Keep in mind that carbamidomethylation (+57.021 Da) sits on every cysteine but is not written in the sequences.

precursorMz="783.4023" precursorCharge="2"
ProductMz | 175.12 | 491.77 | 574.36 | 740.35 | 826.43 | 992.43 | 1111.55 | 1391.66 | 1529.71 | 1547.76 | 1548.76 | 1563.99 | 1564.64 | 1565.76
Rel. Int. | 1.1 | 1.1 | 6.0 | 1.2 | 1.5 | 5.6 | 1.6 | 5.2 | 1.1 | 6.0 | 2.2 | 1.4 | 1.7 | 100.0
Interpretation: VPEEERHDSALKR (high)
Elemental formula: C65H108N22O23 | Precursor mass error: -3.7 ppm | Backbone bonds with an ion: 4 of 12 | Stretches of unproven order: V1-E4, E5-R6, H7-D8, S9-K12
Ions assigned: 175.12 [y1+] | 574.36 [y5+] | 826.43 [y7+] | 1111.55 [y9+] | 740.35 [b6+] | 992.43 [b8+] | 1391.66 [b12+]

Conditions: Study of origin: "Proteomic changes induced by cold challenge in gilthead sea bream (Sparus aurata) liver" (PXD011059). Sample origin: Sparus aurata. The sample: material: liver (pool of three fish); time: t0 (start, 18 °C); medium: experimental feed formulation; setting: recirculating aquaculture system tanks; extract: urea/thiourea/CHAPS protein extract, filter-aided tryptic digest. Digestion enzyme: trypsin. The measurements were made on Q-Tof Ultima. The fragment scans are low resolution (about ±0.5 m/z).